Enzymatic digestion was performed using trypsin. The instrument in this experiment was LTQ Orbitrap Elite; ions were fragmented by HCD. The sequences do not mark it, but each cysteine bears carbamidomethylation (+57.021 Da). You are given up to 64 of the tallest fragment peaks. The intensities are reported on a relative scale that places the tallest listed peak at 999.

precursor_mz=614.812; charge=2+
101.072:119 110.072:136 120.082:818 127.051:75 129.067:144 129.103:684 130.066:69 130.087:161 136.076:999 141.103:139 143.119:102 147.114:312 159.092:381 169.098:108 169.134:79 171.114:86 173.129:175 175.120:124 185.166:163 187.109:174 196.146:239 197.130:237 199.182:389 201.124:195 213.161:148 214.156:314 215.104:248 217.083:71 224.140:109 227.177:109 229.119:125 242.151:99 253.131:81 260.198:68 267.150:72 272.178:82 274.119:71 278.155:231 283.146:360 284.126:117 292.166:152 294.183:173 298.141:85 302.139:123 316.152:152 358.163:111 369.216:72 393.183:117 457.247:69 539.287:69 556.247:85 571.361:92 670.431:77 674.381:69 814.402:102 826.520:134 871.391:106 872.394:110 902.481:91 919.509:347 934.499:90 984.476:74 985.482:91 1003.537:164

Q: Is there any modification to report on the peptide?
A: None.

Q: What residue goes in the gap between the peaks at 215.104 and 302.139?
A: The spacing of 87.035 matches serine (S), whose residue mass is 87.032.

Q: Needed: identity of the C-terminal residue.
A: Phenylalanine, F.

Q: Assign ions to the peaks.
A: {"294.183": "y2 +KF", "457.247": "y3 +Y", "814.402": "y6 +VEE", "215.104": "b2 +VD", "302.139": "b3 +S", "284.126": "b3-18", "187.109": "a2", "298.141": "int. DSI-18", "316.152": "int. DSI", "358.163": "int. VEE", "120.082": "imm F", "136.076": "imm Y"}

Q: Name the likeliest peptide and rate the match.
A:
1. VDSIVEEYKF | high